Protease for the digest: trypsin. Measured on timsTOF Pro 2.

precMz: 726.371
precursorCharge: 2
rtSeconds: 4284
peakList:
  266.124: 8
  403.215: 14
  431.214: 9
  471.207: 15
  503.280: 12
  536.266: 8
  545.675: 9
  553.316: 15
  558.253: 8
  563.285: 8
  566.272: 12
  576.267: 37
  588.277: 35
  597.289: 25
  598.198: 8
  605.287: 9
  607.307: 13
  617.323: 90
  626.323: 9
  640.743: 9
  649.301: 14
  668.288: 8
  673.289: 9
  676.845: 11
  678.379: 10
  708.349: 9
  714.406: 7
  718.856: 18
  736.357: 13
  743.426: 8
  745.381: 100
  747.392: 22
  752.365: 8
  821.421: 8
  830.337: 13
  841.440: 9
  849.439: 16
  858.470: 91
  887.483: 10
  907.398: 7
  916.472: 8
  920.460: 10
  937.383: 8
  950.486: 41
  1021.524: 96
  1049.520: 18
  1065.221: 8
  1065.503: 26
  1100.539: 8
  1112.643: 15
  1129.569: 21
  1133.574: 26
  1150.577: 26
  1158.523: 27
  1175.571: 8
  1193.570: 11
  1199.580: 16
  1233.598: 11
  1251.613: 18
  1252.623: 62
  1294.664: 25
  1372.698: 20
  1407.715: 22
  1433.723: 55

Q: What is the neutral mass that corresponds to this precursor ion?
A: 1450.727 Da, obtained as 2 × (m/z − 1.00728).

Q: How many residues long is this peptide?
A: Length: 12 residues.

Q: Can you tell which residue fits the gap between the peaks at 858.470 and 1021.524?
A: That is a gap of 163.054, so it matches tyrosine (Y) (residue mass 163.063).

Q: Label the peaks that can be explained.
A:
503.28	y4
617.32	y5
745.38	y6
858.47	y7
1021.52	y8
1150.58	y9
1251.61	y10
626.32	y10 2+
431.21	b4
841.44	y7-NH3
1233.60	y10-H2O
576.27	b5-H2O
403.22	a4

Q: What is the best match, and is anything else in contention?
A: SLTEYLQNVEQK
Assignment confidence: 0.99
Probable co-eluting peptide: FLQDTIEEM[+15.9949]ALK (2+), giving b5 605.29, y5 607.31, y6 736.36, y7 849.44, y8 950.49, y9 1065.50, y10 1193.57